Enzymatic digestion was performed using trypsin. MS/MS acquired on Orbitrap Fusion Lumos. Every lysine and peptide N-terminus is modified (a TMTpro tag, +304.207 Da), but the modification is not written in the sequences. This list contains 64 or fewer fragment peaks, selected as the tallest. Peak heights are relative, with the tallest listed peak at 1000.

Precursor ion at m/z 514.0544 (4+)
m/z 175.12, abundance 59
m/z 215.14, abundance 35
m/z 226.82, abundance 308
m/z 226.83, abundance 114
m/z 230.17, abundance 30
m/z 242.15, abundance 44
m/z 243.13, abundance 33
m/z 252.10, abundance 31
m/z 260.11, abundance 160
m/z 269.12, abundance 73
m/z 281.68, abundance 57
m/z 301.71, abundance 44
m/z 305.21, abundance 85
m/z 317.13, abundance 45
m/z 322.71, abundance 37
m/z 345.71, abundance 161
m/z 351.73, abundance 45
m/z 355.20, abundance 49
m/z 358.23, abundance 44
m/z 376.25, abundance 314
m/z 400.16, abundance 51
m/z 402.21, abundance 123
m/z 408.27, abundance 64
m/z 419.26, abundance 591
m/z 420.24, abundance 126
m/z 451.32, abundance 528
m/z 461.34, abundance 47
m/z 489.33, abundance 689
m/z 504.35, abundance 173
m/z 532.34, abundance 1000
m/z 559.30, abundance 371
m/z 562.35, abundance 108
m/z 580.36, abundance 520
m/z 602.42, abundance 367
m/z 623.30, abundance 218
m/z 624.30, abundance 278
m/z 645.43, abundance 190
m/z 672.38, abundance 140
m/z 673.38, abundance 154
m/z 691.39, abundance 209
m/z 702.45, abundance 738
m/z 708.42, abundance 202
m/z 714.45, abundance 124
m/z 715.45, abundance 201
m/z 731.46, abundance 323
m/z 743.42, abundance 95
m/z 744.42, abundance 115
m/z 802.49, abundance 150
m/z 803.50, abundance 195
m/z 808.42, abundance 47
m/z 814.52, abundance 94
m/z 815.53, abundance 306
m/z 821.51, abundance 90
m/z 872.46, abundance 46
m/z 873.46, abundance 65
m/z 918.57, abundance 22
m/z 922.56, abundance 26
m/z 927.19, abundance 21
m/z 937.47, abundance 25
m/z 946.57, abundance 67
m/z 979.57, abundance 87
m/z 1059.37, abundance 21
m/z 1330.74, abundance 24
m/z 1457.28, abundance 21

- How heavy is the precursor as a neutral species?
  2052.188 Da, the result of (m/z minus 1.00728) times 4.

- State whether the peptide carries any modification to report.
  No, nothing to report.

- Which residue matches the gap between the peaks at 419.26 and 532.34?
  Gap: 113.08 | Match: leucine or isoleucine (L/I) | Residue mass: 113.08

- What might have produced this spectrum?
  NLLGLMQGTLQEK (prob. 0.99)

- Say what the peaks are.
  [(215.14, "int. TL"), (242.15, "int. LQ"), (260.11, "int. MQ"), (281.68, "y2-H2O^2+"), (305.21, "intact tag"), (317.13, "int. MQG"), (345.71, "y3-H2O^2+"), (419.26, "b1"), (451.32, "y1"), (504.35, "a2"), (532.34, "b2"), (562.35, "y2-H2O"), (580.36, "y2"), (645.43, "b3"), (691.39, "y3-NH3"), (702.45, "b4"), (708.42, "y3"), (803.50, "y4-H2O"), (815.53, "b5"), (821.51, "y4"), (922.56, "y5"), (946.57, "b6"), (979.57, "y6")]
Apparently also in the isolation window: ALLEALGM(+15.99)PFR, charge 3, m/z 513.30; its peaks: y1 175.12, b2 489.33, b3 602.42, y5 623.30, b4 731.46, b5 802.49